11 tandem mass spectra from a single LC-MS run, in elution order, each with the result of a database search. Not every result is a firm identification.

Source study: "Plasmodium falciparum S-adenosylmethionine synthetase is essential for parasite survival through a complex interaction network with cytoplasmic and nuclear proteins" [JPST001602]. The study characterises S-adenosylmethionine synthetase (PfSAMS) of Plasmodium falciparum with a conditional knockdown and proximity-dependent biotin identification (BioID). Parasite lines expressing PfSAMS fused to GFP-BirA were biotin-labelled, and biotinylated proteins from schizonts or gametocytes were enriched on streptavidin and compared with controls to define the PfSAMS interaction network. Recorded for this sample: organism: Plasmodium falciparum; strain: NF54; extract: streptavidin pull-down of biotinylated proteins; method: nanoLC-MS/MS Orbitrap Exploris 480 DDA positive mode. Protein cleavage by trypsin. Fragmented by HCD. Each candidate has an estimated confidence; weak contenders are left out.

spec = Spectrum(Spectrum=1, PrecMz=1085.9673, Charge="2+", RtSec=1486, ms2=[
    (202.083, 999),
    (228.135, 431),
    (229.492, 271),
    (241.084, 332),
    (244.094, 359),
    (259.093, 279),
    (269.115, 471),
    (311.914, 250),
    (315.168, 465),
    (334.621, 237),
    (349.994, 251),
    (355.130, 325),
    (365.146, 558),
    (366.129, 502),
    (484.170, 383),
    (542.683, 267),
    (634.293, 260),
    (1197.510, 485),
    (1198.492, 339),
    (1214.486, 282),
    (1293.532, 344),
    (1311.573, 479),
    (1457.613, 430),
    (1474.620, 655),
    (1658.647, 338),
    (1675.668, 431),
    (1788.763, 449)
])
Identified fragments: y2 +SY = 269.115, y11 = 1311.573, b2 +EE = 259.093, b10 = 1197.510, b12 +NY = 1474.620, b14 +SN = 1675.668, b15 +L = 1788.763, y3-H2O = 365.146, y3-NH3 = 366.129, b2-H2O = 241.084, b3-H2O = 355.130, b4-H2O = 484.170, b11-H2O = 1293.532, b14-NH3 = 1658.647, int(SN) = 202.083, int(LN) = 228.135, int(EN) = 244.094, int(SNL) = 315.168
Putative peptide: EENEEQTSHLNYSNLNSY
Match probability: 90%
Backbone bonds with an ion: 7 of 17; Neutral mass: 2169.920 Da

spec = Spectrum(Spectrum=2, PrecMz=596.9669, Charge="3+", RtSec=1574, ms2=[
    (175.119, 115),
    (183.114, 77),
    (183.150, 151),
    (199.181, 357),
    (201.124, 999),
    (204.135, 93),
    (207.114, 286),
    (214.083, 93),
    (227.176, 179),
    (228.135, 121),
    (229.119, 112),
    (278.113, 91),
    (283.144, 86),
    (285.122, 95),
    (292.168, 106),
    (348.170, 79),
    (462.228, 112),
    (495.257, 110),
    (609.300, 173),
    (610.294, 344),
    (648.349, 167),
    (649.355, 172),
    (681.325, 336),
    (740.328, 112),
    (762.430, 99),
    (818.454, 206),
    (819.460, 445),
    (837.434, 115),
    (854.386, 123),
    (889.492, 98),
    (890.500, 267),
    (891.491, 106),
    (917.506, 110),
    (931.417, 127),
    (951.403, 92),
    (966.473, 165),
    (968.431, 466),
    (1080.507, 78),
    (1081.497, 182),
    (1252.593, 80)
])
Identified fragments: y4 = 495.257, y5 +N(deam) = 610.294, y6 +A = 681.325, y8 +SY = 931.417, y14++ = 837.434, b2 +DI = 229.119, y11-NH3 = 1252.593, a2 = 201.124
Putative peptide: DIYKPIQSYAN(deam)NFSK
Match probability: 80%
Neutral mass: 1787.879 Da

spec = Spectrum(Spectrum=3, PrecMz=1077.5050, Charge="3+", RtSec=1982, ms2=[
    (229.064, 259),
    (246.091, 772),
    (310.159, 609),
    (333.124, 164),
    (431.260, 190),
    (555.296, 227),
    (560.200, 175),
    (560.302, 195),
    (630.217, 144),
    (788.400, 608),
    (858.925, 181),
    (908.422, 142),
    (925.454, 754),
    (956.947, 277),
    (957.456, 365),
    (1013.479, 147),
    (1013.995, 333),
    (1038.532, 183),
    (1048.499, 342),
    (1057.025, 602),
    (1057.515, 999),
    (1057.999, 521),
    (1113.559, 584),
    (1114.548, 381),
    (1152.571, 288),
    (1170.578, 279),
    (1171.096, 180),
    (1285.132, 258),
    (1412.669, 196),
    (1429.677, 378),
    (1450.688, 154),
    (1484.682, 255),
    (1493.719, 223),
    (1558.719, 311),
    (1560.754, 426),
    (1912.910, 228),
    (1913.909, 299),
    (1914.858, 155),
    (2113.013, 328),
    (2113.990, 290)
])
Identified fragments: y4 = 431.260, y5 +E = 560.302, y7 +NN = 788.400, y8 +H = 925.454, y9 +I = 1038.532, y10 +N = 1152.571, y12 +NY = 1429.677, y13 +E = 1558.719, y14 +K(bio) = 1912.910, y14++ = 956.947, y15++ +L = 1013.479, y16 +S = 2113.013, y16++ = 1057.025, y17++ +I = 1113.559, b2 +NM = 246.091, b3 +S = 333.124, y8-NH3 = 908.422, y12-NH3 = 1412.669, y16-NH3++ = 1048.499, y24-NH3++ = 1484.682, b2-NH3 = 229.064, int(SLK(bio)) = 555.296, y14++ isotope = 957.456, y14 isotope = 1913.909
Putative peptide: NMSSNENDIISLK(bio)ENYNIHNNENIGK
Match probability: 90%
Backbone bonds with an ion: 14 of 25; Neutral mass: 3229.493 Da

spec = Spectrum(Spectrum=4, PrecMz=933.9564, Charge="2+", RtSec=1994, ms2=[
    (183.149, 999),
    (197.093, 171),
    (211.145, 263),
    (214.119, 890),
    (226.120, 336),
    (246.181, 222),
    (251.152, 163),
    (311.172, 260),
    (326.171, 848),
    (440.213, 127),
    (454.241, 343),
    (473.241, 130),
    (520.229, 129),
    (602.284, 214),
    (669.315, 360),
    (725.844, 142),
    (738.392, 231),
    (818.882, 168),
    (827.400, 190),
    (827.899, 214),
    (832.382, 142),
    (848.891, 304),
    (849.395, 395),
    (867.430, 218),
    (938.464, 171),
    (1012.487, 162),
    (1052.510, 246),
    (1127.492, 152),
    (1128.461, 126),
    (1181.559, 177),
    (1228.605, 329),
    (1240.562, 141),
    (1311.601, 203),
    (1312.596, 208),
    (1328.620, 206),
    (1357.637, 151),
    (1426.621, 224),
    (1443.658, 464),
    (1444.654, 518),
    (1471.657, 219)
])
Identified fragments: y4 = 454.241, y7 +GNL = 738.392, y8 +E = 867.430, y9 +A = 938.464, y10 +N = 1052.510, y11 +E = 1181.559, y12 +F = 1328.620, y13 +D = 1443.658, y15++ +PI = 827.400, b2 +VN = 214.119, b3 +P = 311.172, y12-NH3 = 1311.601, y13-NH3 = 1426.621, y15-NH3++ = 818.882, b2-NH3 = 197.093, b6-NH3 = 669.315, int(PI-CO) = 183.149, int(PI) = 211.145, int(LH) = 251.152, int(PID) = 326.171, int(NPID) = 440.213, int(PIDF) = 473.241, int(PIDFE) = 602.284, y15++ isotope = 827.899, y12-NH3 isotope = 1312.596, y13 isotope = 1444.654
Putative peptide: VNPIDFENAEGNLHLAN
Match probability: 99%
Backbone bonds with an ion: 10 of 16; Neutral mass: 1865.898 Da

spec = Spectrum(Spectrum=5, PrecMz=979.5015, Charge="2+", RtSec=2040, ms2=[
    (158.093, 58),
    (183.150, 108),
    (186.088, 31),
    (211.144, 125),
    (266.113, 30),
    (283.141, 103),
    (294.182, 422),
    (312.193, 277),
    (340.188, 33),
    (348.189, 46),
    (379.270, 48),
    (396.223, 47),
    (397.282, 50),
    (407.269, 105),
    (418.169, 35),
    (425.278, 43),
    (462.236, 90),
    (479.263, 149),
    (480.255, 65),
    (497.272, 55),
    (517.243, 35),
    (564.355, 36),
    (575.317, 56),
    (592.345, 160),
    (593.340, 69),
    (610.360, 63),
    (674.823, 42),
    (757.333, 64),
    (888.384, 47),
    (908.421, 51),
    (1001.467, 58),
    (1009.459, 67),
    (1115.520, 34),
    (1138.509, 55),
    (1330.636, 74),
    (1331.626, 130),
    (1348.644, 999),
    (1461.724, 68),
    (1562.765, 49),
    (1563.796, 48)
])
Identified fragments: y3 +NSK = 348.189, y8 = 908.421, y9 +T = 1009.459, y10 +E = 1138.509, y12 +PI = 1348.644, y12++ = 674.823, y13 +I = 1461.724, y14 +T = 1562.765, b2 +NA = 186.088, b3 +P = 283.141, b4 +L = 396.223, b5 +T = 497.272, b6 +I = 610.360, y12-H2O = 1330.636, y12-NH3 = 1331.626, b3-NH3 = 266.113, b5-H2O = 479.263, b5-NH3 = 480.255, b6-H2O = 592.345, b6-NH3 = 593.340, a2 = 158.093, int(PL-CO) = 183.150, int(PL) = 211.144, int(PLT-H2O) = 294.182, int(PLT) = 312.193, int(PIE) = 340.188, int(PLTI) = 425.278
Putative peptide: NAPLTIPIETSNDMINSK
Match probability: 99%
Backbone bonds with an ion: 9 of 17; Neutral mass: 1956.988 Da

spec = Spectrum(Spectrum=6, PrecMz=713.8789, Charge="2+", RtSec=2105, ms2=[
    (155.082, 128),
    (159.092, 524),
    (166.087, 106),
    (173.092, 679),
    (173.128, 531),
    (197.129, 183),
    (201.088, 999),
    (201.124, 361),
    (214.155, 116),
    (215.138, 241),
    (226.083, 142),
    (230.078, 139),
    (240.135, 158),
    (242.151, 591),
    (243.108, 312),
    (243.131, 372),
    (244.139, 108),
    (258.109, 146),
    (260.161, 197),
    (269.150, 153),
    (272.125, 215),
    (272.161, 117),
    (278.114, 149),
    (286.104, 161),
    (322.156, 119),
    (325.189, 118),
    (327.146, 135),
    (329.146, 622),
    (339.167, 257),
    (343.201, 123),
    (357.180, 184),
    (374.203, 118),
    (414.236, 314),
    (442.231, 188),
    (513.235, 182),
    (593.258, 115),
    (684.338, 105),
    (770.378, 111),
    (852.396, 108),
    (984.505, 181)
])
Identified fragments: y1 +F = 166.087, y4 +PYS = 513.235, y6 +EK = 770.378, y7++ +I = 442.231, y8 +T = 984.505, b2 +SI = 201.124, a2 = 173.128
Putative peptide: SIIETIEKPYSF
Match probability: 85%
Backbone bonds with an ion: 6 of 11; Neutral mass: 1425.743 Da

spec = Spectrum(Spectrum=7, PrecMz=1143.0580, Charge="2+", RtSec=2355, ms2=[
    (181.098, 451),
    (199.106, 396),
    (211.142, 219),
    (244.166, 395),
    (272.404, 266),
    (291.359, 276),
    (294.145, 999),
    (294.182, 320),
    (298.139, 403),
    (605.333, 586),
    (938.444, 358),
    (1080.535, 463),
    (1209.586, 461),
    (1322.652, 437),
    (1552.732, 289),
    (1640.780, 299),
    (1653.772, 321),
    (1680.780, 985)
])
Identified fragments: y2 +FQ = 294.145, y5 +PTL = 605.333, b9 = 1080.535, b10 +E = 1209.586, b11 +L = 1322.652, b14 +DNE = 1680.780, int(PT-H2O) = 181.098, int(PT) = 199.106
Putative peptide: EIFVHPEDIELDNEPTLFQ
Match probability: 90%
Backbone bonds with an ion: 5 of 18; Neutral mass: 2284.101 Da

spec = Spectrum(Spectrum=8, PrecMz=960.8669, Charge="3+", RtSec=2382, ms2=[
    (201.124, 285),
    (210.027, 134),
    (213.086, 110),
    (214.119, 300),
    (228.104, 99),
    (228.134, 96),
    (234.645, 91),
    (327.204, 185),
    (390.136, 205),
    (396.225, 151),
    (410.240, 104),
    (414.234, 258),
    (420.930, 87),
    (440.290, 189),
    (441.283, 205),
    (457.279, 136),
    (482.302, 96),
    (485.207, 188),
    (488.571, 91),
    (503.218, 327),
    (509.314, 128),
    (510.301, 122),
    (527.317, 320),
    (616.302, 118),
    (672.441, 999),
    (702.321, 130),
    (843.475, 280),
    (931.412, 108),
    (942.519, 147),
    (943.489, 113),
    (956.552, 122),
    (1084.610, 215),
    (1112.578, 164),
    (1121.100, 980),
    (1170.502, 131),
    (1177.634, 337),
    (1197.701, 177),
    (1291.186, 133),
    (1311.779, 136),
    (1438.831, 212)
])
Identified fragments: y4 = 457.279, y7 +TER = 843.475, y8 +I = 956.552, y9 +Q = 1084.610, y10 +L = 1197.701, y12 +QL = 1438.831, y20++ = 1121.100, y21++ +L = 1177.634, y23++ +NI = 1291.186, b2 +SI = 201.124, b4 +VN = 414.234, b5 +I = 527.317, y20-NH3++ = 1112.578, b4-H2O = 396.225, b5-H2O = 509.314, b5-NH3 = 510.301, int(VN) = 214.119, int(NI) = 228.134, int(IVN) = 327.204, int(IVNI) = 440.290
Putative peptide: SIVNILPSESDSSIQLLQITERPNVK
Match probability: 90%
Backbone bonds with an ion: 11 of 25; Neutral mass: 2879.579 Da

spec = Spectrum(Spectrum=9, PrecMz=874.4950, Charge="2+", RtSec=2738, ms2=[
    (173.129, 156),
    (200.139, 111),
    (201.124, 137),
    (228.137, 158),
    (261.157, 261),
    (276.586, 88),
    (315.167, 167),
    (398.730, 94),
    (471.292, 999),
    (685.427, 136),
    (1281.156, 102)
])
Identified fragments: y2 +NK = 261.157, y4 +PL = 471.292, y6 +TI = 685.427, b2 +SL = 201.124, b3 +N = 315.167, a2 = 173.129, int(LN-CO) = 200.139, int(LN) = 228.137
Putative peptide: SLNLNNFFLTIPLNK
Match probability: 90%
Backbone bonds with an ion: 5 of 14; Neutral mass: 1746.975 Da

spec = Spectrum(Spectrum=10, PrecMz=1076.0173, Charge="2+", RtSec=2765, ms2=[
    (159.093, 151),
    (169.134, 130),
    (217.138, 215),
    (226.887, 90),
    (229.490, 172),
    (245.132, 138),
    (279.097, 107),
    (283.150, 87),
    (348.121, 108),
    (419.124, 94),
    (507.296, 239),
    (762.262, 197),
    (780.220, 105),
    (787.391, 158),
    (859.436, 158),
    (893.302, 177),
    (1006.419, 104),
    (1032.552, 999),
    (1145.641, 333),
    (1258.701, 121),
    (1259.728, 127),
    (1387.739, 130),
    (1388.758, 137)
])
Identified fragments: y4 = 507.296, y8 = 1032.552, y9 +I = 1145.641, y10 +I = 1258.701, y11 +E = 1387.739, b2 +IM = 245.132, b7 = 893.302, a2 = 217.138, int(C(cam)EE) = 419.124, W immonium = 159.093
Putative peptide: IMDDC(cam)EEIIPEWLNFVK
Match probability: 90%
Backbone bonds with an ion: 6 of 16; Neutral mass: 2150.020 Da

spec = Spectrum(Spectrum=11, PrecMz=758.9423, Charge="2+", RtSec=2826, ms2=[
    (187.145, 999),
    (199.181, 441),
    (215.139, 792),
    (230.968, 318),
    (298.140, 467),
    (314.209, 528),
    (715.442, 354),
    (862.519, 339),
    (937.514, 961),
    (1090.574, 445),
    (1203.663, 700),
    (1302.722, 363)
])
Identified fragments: y6 = 715.442, y7 +F = 862.519, y9 +NN = 1090.574, y10 +I = 1203.663, y11 +V = 1302.722, b2 +TL = 215.139, b3 +V = 314.209, a2 = 187.145
Putative peptide: TLVINNFLNDLLK
Match probability: 90%
Backbone bonds with an ion: 5 of 12; Neutral mass: 1515.870 Da